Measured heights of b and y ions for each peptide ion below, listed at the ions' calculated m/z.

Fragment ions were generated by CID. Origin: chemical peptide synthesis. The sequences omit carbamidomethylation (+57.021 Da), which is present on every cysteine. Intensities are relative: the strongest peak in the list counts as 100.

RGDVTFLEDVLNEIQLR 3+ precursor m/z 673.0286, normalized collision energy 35
208.634 [1] y3^2
214.616 [1] b4^2
288.203 [1] y2
329.698 [3] y5^2
338.674 [1] b6^2
428.225 [5] b4
459.738 [6] b8^2
492.795 [3] y8^2
529.346 [67] y4
614.830 [10] y10^2
658.388 [31] y5
671.372 [1] y11^2
676.341 [13] b6
744.870 [69] b13^2
744.906 [69] y12^2
772.431 [100] y6
789.425 [21] b7
795.430 [1] y13^2
801.412 [42] b14^2
844.965 [1] y14^2
885.515 [50] y7
902.478 [1] y15^2
918.468 [14] b8
921.983 [74] b16^2
984.584 [3] y8
1033.495 [47] b9
1099.611 [4] y9
1132.563 [39] b10
1228.653 [2] y10
1245.647 [10] b11
1341.737 [1] y11
1359.690 [1] b12
1488.733 [1] b13
1488.806 [1] y12
1601.817 [1] b14
1688.922 [1] y14

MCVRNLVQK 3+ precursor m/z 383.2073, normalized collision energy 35
138.089 [1] y2^2
147.113 [3] y1
187.624 [1] y3^2
244.166 [1] y4^2
274.128 [2] b4^2
275.171 [6] y2
292.078 [12] b2
301.187 [1] y5^2
331.149 [2] b5^2
374.240 [14] y3
379.238 [1] y6^2
387.691 [1] b6^2
391.147 [2] b3
428.772 [55] y7^2
437.225 [2] b7^2
487.324 [2] y4
501.255 [3] b8^2
508.787 [100] y8^2
547.248 [1] b4
601.367 [2] y5
661.291 [1] b5
757.468 [1] y6
774.375 [1] b6
856.536 [1] y7
873.443 [1] b7

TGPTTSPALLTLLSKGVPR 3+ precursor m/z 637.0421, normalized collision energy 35
186.124 [1] y3^2
256.129 [1] b3
272.172 [2] y2
278.682 [1] y5^2
322.198 [1] y6^2
357.177 [3] b4
371.240 [1] y3
428.262 [7] y4
458.225 [5] b5
485.806 [1] y9^2
542.348 [1] y10^2
545.257 [3] b6
556.357 [2] y5
598.890 [3] y11^2
642.309 [1] b7
643.389 [2] y6
682.935 [58] y13^2
726.451 [100] y14^2
741.432 [1] b15^2
756.473 [2] y7
769.943 [1] b16^2
776.975 [74] y15^2
819.477 [1] b17^2
826.430 [1] b9
827.499 [33] y16^2
868.004 [3] b18^2
869.557 [1] y8
876.025 [31] y17^2
939.515 [1] b10
970.604 [1] y9
1040.562 [1] b11
1083.688 [1] y10
1153.646 [1] b12
1196.772 [1] y11
1266.730 [1] b13
1267.810 [1] y12
1353.762 [1] b14
1364.862 [1] y13
1481.857 [1] b15

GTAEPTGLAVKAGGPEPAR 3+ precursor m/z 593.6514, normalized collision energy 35
172.108 [1] y3^2
175.119 [1] y1
230.114 [1] b3
246.156 [1] y2
285.156 [1] y5^2
313.666 [1] y6^2
342.177 [1] y7^2
343.209 [1] y3
359.156 [7] b4
377.696 [1] y8^2
441.743 [2] y9^2
456.209 [1] b5
472.251 [1] y4
491.277 [2] y10^2
513.285 [1] b11^2
526.796 [6] y11^2
548.803 [1] b12^2
557.257 [1] b6
569.304 [2] y5
577.314 [2] b13^2
583.338 [2] y12^2
605.825 [1] b14^2
611.849 [3] y13^2
614.278 [1] b7
626.326 [1] y6
654.351 [1] b15^2
662.373 [2] y14^2
683.347 [2] y7
710.899 [100] y15^2
718.873 [1] b16^2
727.362 [1] b8
754.384 [1] y8
767.399 [1] b17^2
775.420 [13] y16^2
798.399 [1] b9
802.918 [1] b18^2
810.939 [23] y17^2
861.463 [1] y18^2
882.479 [1] y9
897.468 [1] b10
1025.563 [1] b11
1052.585 [1] y11
1096.600 [1] b12
1153.621 [1] b13
1210.643 [1] b14

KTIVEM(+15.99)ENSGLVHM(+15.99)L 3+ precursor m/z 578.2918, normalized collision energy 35
208.602 [1] y3^2
230.150 [3] b2
258.136 [2] y4^2
279.137 [12] y2
286.176 [4] b5^2
314.678 [5] y5^2
343.189 [12] y6^2
343.234 [12] b3
359.694 [3] b6^2
386.705 [8] y7^2
416.196 [37] y3
424.215 [7] b7^2
442.302 [24] b4
443.726 [13] y8^2
481.237 [11] b8^2
508.247 [4] y9^2
515.265 [100] y4
524.753 [52] b9^2
553.263 [19] b10^2
571.345 [17] b5
581.765 [1] y10^2
609.805 [28] b11^2
628.349 [24] y5
646.286 [21] y11^2
659.340 [21] b12^2
685.370 [49] y6
695.821 [10] y12^2
718.380 [8] b6
727.869 [3] b13^2
752.363 [5] y13^2
772.402 [26] y7
801.387 [39] b14^2
802.887 [30] y14^2
847.423 [9] b7
886.445 [5] y8
961.466 [9] b8
1015.488 [1] y9
1048.498 [3] b9
1105.519 [4] b10
1162.523 [1] y10
1218.604 [1] b11

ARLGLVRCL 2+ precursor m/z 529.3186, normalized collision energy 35
228.146 [28] b2
256.171 [2] b5^2
274.155 [13] y4^2
292.133 [24] y2
305.705 [2] b6^2
341.230 [6] b3
359.207 [1] y6^2
383.756 [100] b7^2
398.251 [10] b4
448.234 [20] y3
463.771 [59] b8^2
493.800 [16] y8^2
511.335 [67] b5
547.302 [25] y4
610.404 [54] b6
660.386 [13] y5
717.408 [84] y6
766.505 [3] b7
830.492 [98] y7
926.535 [2] b8